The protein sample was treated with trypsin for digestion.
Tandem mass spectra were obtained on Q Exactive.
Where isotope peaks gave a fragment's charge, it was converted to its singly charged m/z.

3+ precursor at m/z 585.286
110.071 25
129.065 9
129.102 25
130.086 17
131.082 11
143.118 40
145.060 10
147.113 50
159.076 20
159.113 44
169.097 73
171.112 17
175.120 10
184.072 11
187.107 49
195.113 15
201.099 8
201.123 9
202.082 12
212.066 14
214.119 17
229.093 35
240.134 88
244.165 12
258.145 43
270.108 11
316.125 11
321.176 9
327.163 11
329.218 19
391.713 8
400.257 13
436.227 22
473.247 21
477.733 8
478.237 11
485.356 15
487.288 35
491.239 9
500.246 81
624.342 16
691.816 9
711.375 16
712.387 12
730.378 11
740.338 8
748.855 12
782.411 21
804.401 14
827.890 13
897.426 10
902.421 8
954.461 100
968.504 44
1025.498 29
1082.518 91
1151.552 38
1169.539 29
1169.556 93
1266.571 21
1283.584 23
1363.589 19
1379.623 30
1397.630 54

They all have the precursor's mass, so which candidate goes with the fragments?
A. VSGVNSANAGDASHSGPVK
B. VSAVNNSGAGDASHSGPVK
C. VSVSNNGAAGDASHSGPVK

Pick B, VSAVNNSGAGDASHSGPVK.

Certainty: 99%
What each peak is:
954.461: y10
1169.556: y13
1082.518: y12
240.134: b3-H2O
169.097: b2-H2O
1397.630: y15
147.113: y1
187.107: b2
159.113: a2
258.145: b3
143.118: AV-CO internal
1151.552: y13-H2O
229.093: NN internal
487.288: y5
1379.623: y15-H2O
1025.498: y11
110.071: immonium H
129.102: y1-H2O
1283.584: y14
1266.571: y14-NH3
782.411: y8
159.076: SA internal
130.086: y1-NH3
214.119: VN internal
171.112: AV internal
624.342: y6
711.375: y7
400.257: y4
827.890: y18(2+)
748.855: y16(2+)
202.082: NS internal
316.125: NNS internal
184.072: NS-H2O internal
131.082: SA-CO internal
897.426: y9
145.060: SG internal
129.065: GA internal
477.733: y10(2+)
201.099: NN-CO internal
740.338: y16-NH3(2+)
391.713: y8(2+)